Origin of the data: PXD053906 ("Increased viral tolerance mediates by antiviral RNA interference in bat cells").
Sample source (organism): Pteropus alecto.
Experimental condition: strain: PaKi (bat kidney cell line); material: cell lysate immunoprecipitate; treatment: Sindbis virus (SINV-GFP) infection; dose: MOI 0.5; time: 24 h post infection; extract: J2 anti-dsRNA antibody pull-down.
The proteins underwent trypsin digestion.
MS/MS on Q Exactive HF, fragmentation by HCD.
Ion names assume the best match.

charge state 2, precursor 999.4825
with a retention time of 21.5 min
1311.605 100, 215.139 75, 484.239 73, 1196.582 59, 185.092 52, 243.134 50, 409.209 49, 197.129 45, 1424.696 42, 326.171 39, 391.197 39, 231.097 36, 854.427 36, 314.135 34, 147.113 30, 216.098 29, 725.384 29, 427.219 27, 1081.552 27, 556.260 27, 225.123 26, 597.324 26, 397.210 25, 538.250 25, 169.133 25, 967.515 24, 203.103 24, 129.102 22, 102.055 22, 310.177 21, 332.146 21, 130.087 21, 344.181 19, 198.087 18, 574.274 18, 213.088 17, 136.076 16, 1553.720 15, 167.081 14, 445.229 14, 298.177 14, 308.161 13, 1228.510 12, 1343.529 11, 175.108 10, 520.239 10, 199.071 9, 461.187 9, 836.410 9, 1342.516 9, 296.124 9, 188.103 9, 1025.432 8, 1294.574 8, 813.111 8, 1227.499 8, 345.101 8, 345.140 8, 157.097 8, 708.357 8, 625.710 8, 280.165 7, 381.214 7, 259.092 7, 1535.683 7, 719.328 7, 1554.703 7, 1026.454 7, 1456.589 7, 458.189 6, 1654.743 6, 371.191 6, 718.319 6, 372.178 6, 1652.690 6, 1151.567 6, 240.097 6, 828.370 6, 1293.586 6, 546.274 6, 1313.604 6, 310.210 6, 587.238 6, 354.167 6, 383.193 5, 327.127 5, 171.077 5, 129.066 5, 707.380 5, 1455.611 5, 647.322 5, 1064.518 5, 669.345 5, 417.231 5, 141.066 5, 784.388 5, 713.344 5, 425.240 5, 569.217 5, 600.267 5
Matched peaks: y1 (147.113), y2 (310.177), y3 (397.210), y4 (484.239), y5 (597.324), y6 (725.384), y7 (854.427), y8 (967.515), y9 (1081.552), y10 (1196.582), y11 (1311.605), y12 (1424.696), y13 (1553.720), b2 (243.134), b3 (344.181), b4 (445.229), b5 (574.274), y1-H2O (129.102), y1-NH3 (130.087), y6-H2O (707.380), y6-NH3 (708.357), y7-H2O (836.410), y9-NH3 (1064.518), y11-H2O (1293.586), y11-NH3 (1294.574), b2-H2O (225.123), b3-H2O (326.171), b4-H2O (427.219), b5-H2O (556.260), b6-H2O (669.345), a1 (102.055), a2 (215.139), a5 (546.274), internal-TT-CO (175.108), internal-TT-H2O (185.092), internal-TT (203.103), internal-TE-H2O (213.088), internal-TE (231.097), internal-TTE-H2O (314.135), internal-TTE (332.146), internal-IEQ (371.191), internal-IDS(+27.99)N (458.189), imm. Y (136.076)
Possible sequences:
- ELTTEIDS(+27.99)NIEQISSYK, probability 90%
Molecular formula: C85H136N20O35
Calculated monoisotopic mass: 1996.9477 Da
Explained intensity: 66%
Bond coverage: 15 of 16
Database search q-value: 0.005
Protein: Keratin, type I cytoskeletal 10 (PAL_GLEAN10019584, L5JQ41)
Location: 344-360
Precursor neutral mass: 1996.950 Da
Stretches of unproven order: E1-L2